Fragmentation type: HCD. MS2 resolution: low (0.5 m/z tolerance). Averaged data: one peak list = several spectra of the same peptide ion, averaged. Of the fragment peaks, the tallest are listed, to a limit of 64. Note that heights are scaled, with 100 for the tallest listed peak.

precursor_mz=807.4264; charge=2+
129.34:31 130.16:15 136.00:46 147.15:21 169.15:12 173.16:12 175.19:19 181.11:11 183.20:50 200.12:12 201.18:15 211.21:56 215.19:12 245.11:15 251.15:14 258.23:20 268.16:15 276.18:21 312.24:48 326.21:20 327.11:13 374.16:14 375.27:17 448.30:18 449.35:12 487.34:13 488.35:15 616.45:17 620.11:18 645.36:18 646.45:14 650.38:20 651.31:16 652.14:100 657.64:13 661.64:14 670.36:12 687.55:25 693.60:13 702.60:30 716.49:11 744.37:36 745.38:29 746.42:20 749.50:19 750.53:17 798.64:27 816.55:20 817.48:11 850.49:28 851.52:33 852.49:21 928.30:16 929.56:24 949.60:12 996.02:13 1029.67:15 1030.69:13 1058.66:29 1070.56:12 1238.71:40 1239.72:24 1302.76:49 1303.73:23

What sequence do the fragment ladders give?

At charge 2+, a precursor m/z of 807.4264 gives a neutral mass of 1612.838 Da.

y-ion series, C-terminus onward, starting at 19.018 (water plus a proton):
y1 147.15: +128.13 = K/Q
y2 276.18: +129.03 = E
y3 375.27: +99.09 = V
y4 488.35: +113.08 = L/I
y5 616.45: +128.10 = K/Q
y6 687.55: +71.10 = A
y7 816.55: +129.00 = E
y8 929.56: +113.01 = L/I
y9 1058.66: +129.10 = E
y11 1302.76: +244.10 = a gap (could be D + E, or F + P, or L/I + M, or M(+15.99) + P, in either order)
Interval from the last y ion to the full peptide (MH+): 311.09 = an unresolved gap

Here is the b series, read from the N-terminus and starting from a proton (1.007):
b2 211.21: +210.20 = a gap (could be L/I + P, in either order)
b3 312.24: +101.03 = T

Sequence with mass gaps: [210.20]T[244.10]ELEA(K/Q)LVE(K/Q). I and L are not distinguished.

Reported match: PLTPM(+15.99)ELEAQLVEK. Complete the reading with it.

210.20 = PL (calculated 210.137)
244.10 = PM(+15.99) (calculated 244.088)
Total: 1612.838 Da calculated, 1612.838 Da from the precursor.

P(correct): 99%
Assigned peaks:
652.14 y11 2+
211.21 b2
183.20 a2
1302.76 y11
312.24 b3
702.60 y12 2+
1058.66 y9
798.64 precursor-H2O 2+
687.55 y6
929.56 y8
1303.73 y11 13C
147.15 y1
276.18 y2
816.55 y7
258.23 y2-H2O
375.27 y3
616.45 y5
488.35 y4
817.48 y7 13C